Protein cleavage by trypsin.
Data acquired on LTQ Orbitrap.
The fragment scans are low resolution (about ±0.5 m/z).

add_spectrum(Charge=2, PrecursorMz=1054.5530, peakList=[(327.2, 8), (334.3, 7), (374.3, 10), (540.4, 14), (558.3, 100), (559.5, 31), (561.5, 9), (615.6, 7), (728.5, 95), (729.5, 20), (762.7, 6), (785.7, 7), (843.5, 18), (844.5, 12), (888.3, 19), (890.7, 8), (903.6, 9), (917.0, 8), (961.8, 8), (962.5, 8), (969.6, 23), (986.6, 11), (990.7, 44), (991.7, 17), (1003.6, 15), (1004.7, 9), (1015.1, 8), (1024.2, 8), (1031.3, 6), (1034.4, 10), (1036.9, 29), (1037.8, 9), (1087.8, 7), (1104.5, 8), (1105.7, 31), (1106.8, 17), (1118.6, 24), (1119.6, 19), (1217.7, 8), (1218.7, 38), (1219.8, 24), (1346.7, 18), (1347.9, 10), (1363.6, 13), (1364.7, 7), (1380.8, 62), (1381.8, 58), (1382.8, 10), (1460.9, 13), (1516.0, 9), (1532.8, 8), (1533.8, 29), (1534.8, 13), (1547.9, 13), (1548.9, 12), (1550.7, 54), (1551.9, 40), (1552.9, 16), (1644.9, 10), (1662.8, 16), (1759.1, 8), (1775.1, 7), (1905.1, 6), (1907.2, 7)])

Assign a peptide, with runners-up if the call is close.
[Carbamidomethyl]-LYLNSNKLDFDGLPSGIGK [0.85]

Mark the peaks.
  334.3 b2
  374.3 y4
  540.4 y6-H2O
  558.3 y6
  559.5 y6 isotope
  561.5 b4
  728.5 y8
  729.5 y8 isotope
  843.5 y9
  844.5 y9 isotope
  888.3 y17^2
  890.7 b7
  969.6 y18^2
  986.6 b8-NH3
  990.7 y10
  991.7 y10 isotope
  1003.6 b8
  1004.7 b8 isotope
  1105.7 y11
  1106.8 y11 isotope
  1118.6 b9
  1119.6 b9 isotope
  1218.7 y12
  1219.8 y12 isotope
  1346.7 y13
  1347.9 y13 isotope
  1363.6 b11-NH3
  1364.7 b11-NH3 isotope
  1380.8 b11
  1381.8 b11 isotope
  1460.9 y14
  1532.8 b13-H2O
  1533.8 b13-NH3
  1534.8 b13-NH3 isotope
  1547.9 y15
  1548.9 y15 isotope
  1550.7 b13
  1551.9 b13 isotope
  1644.9 y16-NH3
  1905.1 b17

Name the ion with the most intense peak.
m/z: 558.3 | Ion: y6 | Description: the last 6 residues (PSGIGK), charge 1+